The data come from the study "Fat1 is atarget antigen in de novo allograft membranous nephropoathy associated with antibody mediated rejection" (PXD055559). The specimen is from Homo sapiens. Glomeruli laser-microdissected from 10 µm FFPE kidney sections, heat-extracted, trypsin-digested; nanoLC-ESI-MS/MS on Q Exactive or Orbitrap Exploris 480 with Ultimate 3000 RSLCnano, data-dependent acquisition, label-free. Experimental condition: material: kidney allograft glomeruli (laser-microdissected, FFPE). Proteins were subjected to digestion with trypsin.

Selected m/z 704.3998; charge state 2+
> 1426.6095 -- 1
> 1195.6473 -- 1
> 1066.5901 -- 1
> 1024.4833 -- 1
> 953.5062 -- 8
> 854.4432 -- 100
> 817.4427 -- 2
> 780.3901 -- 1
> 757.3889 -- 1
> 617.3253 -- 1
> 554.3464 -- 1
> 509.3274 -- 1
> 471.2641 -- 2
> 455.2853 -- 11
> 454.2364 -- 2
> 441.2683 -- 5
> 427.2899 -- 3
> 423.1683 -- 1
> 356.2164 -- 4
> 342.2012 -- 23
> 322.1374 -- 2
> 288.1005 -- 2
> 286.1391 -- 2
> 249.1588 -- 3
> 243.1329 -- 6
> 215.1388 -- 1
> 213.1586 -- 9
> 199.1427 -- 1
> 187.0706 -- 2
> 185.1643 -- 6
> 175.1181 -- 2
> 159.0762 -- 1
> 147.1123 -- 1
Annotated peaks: 175.1181 (y1), 471.2641 (y5), 757.3889 (y8), 854.4432 (y9), 953.5062 (y10), 1066.5901 (y11), 1195.6473 (y12), 213.1586 (b2), 342.2012 (b3), 455.2853 (b4), 554.3464 (b5), 454.2364 (y5-NH3), 185.1643 (a2), 427.2899 (a4), 159.0762 (internal SA), 215.1388 (internal LE-CO), 243.1329 (internal LE), 356.2164 (internal LEL)
ID: VLELVPSAQPGAAR (0.99)
Modified residues: none; Molecular formula: C62H106N18O19; Calculated mass: 1406.7882 Da; Error: -2.2 ppm; Bonds covered: 7 of 13; Organism: Homo sapiens; Precursor neutral mass: 1406.785 Da; Peptide ends: one end was not made by the enzyme